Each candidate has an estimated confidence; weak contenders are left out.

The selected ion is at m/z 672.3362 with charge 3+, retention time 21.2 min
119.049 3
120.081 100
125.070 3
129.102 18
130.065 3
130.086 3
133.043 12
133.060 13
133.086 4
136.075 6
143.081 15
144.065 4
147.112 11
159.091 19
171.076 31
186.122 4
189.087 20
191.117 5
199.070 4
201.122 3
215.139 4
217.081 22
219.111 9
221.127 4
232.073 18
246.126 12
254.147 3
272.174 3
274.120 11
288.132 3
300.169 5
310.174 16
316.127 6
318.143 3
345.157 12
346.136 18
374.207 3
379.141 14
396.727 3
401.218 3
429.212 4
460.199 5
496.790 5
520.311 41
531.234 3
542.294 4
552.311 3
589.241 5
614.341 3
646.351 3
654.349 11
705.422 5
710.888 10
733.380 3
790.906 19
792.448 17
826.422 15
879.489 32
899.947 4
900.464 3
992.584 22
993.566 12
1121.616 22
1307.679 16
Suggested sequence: DTFAC[Carbamidomethyl]LWELSSGKPLYK [very high, 99%]
PTMs: carbamidomethylation on C5 | Molecular formula: C93H139N21O27S | Theoretical neutral mass: 2013.9870 Da | Error: -0.1 ppm | From protein: Small ribosomal subunit protein RACK1 (gpbB, P46800) | Location: 219-235 | Taxon: Dictyostelium discoideum | Order not fixed by the main ion series: D1-T2, G12-K13, P14-L15
Fragment ions: 120.081 [Imm-F], 520.311 [y4], 879.489 [y8], 992.584 [y9], 217.081 [b2], 1121.616 [y10], 189.087 [a2], 159.091 [Imm-W], 790.906 [y13 2+], 129.102 [y1-H2O], 346.136 [b3-H2O], 232.073 [internal AC[Carbamidomethyl]], 792.448 [y7], 1307.679 [y11], 310.174 [y2], 826.422 [y14 2+], 379.141 [internal FAC[Carbamidomethyl]], 246.126 [internal C[Carbamidomethyl]L-CO], 345.157 [internal AC[Carbamidomethyl]L], 133.043 [Imm-C(cam)], 654.349 [y11 2+], 147.112 [y1], 274.120 [internal C[Carbamidomethyl]L], 710.888 [y12 2+], 219.111 [internal FA], 316.127 [internal WE], 136.075 [Imm-Y], 705.422 [y6], 300.169 [internal LW], 191.117 [internal FA-CO], 589.241 [internal C[Carbamidomethyl]LWE], 460.199 [internal C[Carbamidomethyl]LW], 496.790 [y9 2+], 542.294 [internal LWEL], 899.947 [y15 2+], 199.070 [b2-H2O], 186.122 [internal GK], 429.212 [internal LWE], 374.207 [internal PLY], 531.234 [internal AC[Carbamidomethyl]LW], 272.174 [internal LW-CO], 552.311 [y10-H2O 2+], 288.132 [internal WE-CO], 201.122 [internal LS], 130.086 [y1-NH3], 396.727 [y7 2+]

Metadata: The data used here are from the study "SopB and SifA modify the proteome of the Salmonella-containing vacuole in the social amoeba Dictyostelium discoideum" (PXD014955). The study's record names Dictyostelium discoideum and Salmonella enterica subsp. enterica serovar Typhimurium str. 14028S. The study asks how the Salmonella Typhimurium effectors SopB and SifA remodel the Salmonella-containing vacuole in the amoeba Dictyostelium discoideum. Fractions enriched in the vacuoles were isolated from amoebae infected with wild-type, sopB or sifA bacteria and analysed by gel-fractionated shotgun proteomics. Proteins were digested with trypsin. MS2 spectra: HCD, acquired on Q Exactive.